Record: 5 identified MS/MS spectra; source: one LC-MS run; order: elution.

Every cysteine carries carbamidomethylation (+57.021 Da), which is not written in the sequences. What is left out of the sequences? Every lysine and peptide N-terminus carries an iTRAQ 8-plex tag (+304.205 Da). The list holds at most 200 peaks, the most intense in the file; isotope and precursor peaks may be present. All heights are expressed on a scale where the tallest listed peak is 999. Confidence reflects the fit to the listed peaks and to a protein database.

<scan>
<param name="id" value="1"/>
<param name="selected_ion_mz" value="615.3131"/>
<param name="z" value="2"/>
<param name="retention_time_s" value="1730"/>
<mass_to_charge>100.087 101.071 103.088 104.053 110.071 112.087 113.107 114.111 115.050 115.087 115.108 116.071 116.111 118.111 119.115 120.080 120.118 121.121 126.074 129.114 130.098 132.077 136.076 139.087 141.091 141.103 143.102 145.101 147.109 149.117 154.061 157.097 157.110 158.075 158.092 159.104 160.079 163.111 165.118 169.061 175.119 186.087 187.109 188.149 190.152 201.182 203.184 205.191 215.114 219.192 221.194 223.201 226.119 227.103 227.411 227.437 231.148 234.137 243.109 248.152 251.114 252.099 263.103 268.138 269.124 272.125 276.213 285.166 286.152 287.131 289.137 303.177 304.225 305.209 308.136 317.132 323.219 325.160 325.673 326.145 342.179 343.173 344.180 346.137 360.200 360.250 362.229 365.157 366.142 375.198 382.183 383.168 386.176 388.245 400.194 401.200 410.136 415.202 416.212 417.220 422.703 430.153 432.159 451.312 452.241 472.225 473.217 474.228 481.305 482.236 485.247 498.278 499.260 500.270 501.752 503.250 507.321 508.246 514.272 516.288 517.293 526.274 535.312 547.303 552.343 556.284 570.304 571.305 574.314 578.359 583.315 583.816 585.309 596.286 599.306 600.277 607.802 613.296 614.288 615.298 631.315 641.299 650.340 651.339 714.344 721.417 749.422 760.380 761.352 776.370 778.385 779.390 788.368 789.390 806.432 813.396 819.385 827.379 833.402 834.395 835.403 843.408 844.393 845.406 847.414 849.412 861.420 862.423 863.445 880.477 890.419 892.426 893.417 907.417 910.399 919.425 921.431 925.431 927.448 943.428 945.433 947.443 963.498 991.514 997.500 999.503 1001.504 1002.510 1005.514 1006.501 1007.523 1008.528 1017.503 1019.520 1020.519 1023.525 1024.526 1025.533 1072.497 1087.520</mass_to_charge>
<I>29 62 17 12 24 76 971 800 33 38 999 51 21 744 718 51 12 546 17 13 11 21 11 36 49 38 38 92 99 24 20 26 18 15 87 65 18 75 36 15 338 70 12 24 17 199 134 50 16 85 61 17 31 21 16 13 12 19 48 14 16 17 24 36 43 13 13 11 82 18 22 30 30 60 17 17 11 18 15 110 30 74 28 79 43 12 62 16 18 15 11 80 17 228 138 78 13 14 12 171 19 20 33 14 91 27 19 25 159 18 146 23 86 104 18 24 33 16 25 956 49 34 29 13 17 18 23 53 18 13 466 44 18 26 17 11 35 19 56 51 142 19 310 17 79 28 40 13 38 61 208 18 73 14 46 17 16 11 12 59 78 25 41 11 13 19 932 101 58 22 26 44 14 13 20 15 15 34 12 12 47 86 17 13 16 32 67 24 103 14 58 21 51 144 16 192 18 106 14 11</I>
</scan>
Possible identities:
* M(+15.99)FDVGGQR, 0.99
Marked peaks: 101.071 = imm Q; 104.053 = imm M; 112.087 = imm R-NH3; 113.107 = reporter ion; 114.111 = reporter ion; 115.108 = reporter ion; 116.111 = reporter ion; 118.111 = reporter ion; 119.115 = reporter ion; 120.118 = reporter ion; 121.121 = reporter ion; 129.114 = imm R; 158.092 = y1-NH3; 175.119 = y1; 243.109 = internal GGQ; 272.125 = internal DVG; 285.166 = y2-H2O; 286.152 = y2-NH3; 303.177 = y2; 342.179 = internal VGGQ; 343.173 = y3-NH3; 360.200 = y3; 400.194 = y4-NH3; 401.200 = y4-NH3 13C; 417.220 = y4; 499.260 = y5-NH3; 516.288 = y5; 517.293 = y5 13C; 583.315 = p-CH4SO^2; 583.816 = p-CH4SO^2 13C; 631.315 = y6; 650.340 = b3-CH4SO; 651.339 = b3-CH4SO 13C; 714.344 = b3; 760.380 = y7-H2O; 761.352 = y7-NH3; 778.385 = y7; 779.390 = y7 13C; 806.432 = b5-CH4SO; 927.448 = b6; 991.514 = b7-CH4SO

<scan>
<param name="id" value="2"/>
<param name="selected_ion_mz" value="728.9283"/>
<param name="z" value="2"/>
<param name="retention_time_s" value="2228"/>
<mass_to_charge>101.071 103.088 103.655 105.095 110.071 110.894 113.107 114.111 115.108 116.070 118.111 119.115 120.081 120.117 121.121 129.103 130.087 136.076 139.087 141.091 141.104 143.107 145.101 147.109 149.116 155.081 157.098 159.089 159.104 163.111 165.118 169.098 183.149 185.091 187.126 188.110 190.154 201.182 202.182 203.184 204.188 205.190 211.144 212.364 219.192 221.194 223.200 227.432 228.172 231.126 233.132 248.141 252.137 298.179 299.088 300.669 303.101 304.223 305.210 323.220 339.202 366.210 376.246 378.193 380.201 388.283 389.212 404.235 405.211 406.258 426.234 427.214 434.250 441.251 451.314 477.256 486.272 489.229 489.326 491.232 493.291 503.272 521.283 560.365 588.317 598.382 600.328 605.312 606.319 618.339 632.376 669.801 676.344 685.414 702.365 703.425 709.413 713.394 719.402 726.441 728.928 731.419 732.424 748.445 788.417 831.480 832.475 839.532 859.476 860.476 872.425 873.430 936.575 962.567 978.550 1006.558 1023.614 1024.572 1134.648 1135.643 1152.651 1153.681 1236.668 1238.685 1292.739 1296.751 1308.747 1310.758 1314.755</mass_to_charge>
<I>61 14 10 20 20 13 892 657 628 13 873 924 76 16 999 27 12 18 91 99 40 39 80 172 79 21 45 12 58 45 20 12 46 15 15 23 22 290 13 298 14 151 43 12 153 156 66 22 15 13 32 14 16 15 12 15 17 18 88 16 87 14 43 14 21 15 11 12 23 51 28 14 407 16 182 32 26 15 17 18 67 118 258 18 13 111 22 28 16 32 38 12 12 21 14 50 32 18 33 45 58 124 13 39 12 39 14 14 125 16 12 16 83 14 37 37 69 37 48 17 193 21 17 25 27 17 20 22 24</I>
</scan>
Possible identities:
* ESPLQFK, 0.99
Marked peaks: 101.071 = imm Q; 113.107 = reporter ion; 114.111 = reporter ion; 115.108 = reporter ion; 118.111 = reporter ion; 119.115 = reporter ion; 120.117 = reporter ion; 121.121 = reporter ion; 305.210 = cleaved tag; 339.202 = internal PLQ; 406.258 = a1; 426.234 = internal SPLQ; 434.250 = b1; 451.314 = y1; 493.291 = a2; 503.272 = b2-H2O; 521.283 = b2; 598.382 = y2; 600.328 = b3-H2O; 618.339 = b3; 703.425 = a4; 709.413 = y3-NH3; 726.441 = y3; 728.928 = p^2; 731.419 = b4; 732.424 = b4 13C; 831.480 = a5; 839.532 = y4; 859.476 = b5; 860.476 = b5 13C; 936.575 = y5; 1023.614 = y6

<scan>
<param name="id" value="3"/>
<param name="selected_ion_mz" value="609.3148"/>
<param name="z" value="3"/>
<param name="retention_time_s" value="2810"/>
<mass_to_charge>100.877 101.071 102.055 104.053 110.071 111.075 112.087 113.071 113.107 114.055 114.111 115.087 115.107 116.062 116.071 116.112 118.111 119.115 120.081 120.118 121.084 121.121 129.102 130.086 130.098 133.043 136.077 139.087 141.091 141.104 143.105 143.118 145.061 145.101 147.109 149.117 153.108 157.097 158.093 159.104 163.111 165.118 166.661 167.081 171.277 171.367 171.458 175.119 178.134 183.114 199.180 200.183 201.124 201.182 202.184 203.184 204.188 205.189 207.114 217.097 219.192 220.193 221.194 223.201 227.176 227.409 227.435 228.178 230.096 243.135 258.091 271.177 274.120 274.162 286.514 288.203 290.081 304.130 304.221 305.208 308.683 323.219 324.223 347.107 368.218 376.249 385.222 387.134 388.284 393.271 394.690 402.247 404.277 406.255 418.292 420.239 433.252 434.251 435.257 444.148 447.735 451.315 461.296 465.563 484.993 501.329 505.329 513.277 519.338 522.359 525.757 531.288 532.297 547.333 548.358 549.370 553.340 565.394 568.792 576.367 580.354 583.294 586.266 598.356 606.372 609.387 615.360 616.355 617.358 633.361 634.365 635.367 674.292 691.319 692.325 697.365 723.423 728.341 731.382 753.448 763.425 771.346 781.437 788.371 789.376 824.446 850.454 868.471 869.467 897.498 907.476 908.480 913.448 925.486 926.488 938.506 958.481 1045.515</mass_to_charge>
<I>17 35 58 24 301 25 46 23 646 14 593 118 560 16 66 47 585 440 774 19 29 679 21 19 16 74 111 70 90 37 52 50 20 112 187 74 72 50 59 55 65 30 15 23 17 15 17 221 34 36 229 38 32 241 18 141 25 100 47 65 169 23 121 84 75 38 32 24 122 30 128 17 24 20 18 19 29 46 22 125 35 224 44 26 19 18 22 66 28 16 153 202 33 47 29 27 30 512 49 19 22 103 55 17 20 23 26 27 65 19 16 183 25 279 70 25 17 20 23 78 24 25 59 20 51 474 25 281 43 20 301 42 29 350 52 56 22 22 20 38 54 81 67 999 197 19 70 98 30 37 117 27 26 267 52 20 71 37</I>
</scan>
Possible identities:
* ELSFSGIPCEGGLR, 0.99
Marked peaks: 102.055 = imm E; 112.087 = imm R-NH3; 113.107 = reporter ion; 114.111 = reporter ion; 115.107 = reporter ion; 116.112 = reporter ion; 118.111 = reporter ion; 119.115 = reporter ion; 120.118 = reporter ion; 121.121 = reporter ion; 133.043 = imm C(cam); 145.061 = internal SG; 158.093 = y1-NH3; 175.119 = y1; 183.114 = internal LS-H2O; 201.124 = internal LS; 230.096 = internal PC-CO; 258.091 = internal PC; 271.177 = y2-NH3; 288.203 = y2; 290.081 = internal CE; 385.222 = y4-NH3; 387.134 = internal PCE; 394.690 = y7^2; 402.247 = y4; 406.255 = a1; 434.251 = b1; 435.257 = b1 13C; 513.277 = y5-H2O; 519.338 = a2; 531.288 = y5; 532.297 = y5 13C; 547.333 = b2; 606.372 = a3; 616.355 = b3-H2O; 617.358 = b3-H2O 13C; 634.365 = b3; 635.367 = b3 13C; 674.292 = y6-NH3; 691.319 = y6; 692.325 = y6 13C; 753.448 = a4; 763.425 = b4-H2O; 771.346 = y7-NH3; 781.437 = b4; 788.371 = y7; 789.376 = y7 13C; 850.454 = b5-H2O; 868.471 = b5; 869.467 = b5 13C; 897.498 = a6; 907.476 = b6-H2O; 908.480 = b6-H2O 13C; 925.486 = b6; 926.488 = b6 13C; 958.481 = y9; 1045.515 = y10

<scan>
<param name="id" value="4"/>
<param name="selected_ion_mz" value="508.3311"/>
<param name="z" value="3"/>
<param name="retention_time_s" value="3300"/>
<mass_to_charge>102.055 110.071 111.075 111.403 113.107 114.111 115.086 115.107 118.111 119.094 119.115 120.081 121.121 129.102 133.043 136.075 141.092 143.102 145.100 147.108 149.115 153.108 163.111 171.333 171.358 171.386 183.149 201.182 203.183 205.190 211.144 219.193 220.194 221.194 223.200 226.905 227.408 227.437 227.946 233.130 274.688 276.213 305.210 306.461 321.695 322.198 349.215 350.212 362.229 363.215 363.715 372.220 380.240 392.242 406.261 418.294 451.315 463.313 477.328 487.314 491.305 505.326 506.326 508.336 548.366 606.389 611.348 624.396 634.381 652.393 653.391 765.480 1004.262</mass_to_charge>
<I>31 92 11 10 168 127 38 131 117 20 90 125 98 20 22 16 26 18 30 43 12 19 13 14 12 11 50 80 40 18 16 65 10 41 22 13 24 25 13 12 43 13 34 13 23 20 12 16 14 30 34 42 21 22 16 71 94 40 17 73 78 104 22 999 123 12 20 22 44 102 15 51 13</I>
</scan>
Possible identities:
* ISFLPLPK, 0.85
Marked peaks: 113.107 = reporter ion; 114.111 = reporter ion; 115.107 = reporter ion; 118.111 = reporter ion; 119.115 = reporter ion; 121.121 = reporter ion; 274.688 = y2^2; 305.210 = cleaved tag; 418.294 = b1; 451.315 = y1; 477.328 = a2; 487.314 = b2-H2O; 505.326 = b2; 506.326 = b2 13C; 548.366 = y2; 624.396 = a3; 634.381 = b3-H2O; 652.393 = b3; 653.391 = b3 13C; 765.480 = b4

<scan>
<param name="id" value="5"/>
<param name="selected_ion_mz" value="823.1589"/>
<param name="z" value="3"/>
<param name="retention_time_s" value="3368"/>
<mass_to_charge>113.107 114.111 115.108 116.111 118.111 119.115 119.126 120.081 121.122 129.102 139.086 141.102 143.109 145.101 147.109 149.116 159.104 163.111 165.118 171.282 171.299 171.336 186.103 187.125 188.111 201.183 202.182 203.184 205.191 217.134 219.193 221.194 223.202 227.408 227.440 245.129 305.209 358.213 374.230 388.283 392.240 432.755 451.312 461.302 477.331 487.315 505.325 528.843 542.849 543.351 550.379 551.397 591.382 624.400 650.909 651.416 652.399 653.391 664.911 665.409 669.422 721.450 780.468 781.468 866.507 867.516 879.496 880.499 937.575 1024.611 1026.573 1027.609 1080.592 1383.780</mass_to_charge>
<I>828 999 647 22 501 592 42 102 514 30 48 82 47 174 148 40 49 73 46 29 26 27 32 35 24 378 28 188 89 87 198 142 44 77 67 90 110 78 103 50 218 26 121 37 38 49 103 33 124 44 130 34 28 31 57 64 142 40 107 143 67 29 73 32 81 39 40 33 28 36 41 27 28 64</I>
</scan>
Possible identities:
* SIFKPFIFVDDVK, 0.99
Marked peaks: 113.107 = reporter ion; 114.111 = reporter ion; 115.108 = reporter ion; 116.111 = reporter ion; 118.111 = reporter ion; 119.115 = reporter ion; 121.122 = reporter ion; 305.209 = cleaved tag; 358.213 = internal PFI; 392.240 = b1; 451.312 = y1; 477.331 = a2; 487.315 = b2-H2O; 505.325 = b2; 542.849 = b4^2; 543.351 = b4^2 13C; 550.379 = y2; 591.382 = b5^2; 624.400 = a3; 652.399 = b3; 664.911 = b6^2; 665.409 = y3; 721.450 = b7^2; 879.496 = y5; 880.499 = y5 13C; 1026.573 = y6; 1383.780 = y9

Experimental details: The sample is from Capra hircus. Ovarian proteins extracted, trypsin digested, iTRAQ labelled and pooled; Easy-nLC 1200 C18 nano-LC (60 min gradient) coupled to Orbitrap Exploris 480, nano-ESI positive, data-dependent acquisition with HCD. Conditions of this sample: strain: Anhui white goat; material: ovary; itraq mix: prepubertal and pubertal ovaries. Proteins were cut into peptides with trypsin.